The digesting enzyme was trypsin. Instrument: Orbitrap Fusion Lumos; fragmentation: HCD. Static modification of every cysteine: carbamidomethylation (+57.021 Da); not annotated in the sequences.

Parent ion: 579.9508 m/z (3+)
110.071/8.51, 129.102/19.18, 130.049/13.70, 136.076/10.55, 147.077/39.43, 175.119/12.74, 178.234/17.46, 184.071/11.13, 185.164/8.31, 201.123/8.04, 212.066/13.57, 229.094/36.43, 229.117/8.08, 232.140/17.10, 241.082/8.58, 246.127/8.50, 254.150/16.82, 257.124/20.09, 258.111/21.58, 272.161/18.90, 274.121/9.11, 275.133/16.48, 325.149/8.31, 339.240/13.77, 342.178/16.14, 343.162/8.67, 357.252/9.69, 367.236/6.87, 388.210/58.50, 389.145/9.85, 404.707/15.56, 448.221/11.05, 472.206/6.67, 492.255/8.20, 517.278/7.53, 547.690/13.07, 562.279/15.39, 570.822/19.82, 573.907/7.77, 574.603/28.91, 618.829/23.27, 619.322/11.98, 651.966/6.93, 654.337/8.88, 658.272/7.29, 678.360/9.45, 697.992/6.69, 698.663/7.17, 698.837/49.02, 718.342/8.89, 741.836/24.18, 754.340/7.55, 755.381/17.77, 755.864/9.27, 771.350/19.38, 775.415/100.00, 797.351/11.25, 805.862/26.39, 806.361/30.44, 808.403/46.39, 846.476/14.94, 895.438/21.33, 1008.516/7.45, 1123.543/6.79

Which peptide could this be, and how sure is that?
NNICLDLSPGHGLDGR - 99%

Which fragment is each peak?
175.12 y1, 232.14 y2, 517.28 y5, 654.34 y6, 808.40 y8, 404.71 y8^2, 895.44 y9, 448.22 y9^2, 1008.52 y10, 1123.54 y11, 562.28 y11^2, 618.83 y12^2, 698.84 y13^2, 755.38 y14^2, 229.09 b2, 342.18 b3, 212.07 b2-NH3, 325.15 b3-NH3, 343.16 GLDG internal, 110.07 imm H

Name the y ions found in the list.
y1, y2, y5, y6, y8, y9, y10, y11, y12, y13 and y14.

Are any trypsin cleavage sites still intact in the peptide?
No missed sites.

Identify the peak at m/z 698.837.
The m/z 698.837 peak is y13^2, meaning the last 13 residues (CLDLSPGHGLDGR), charge 2+.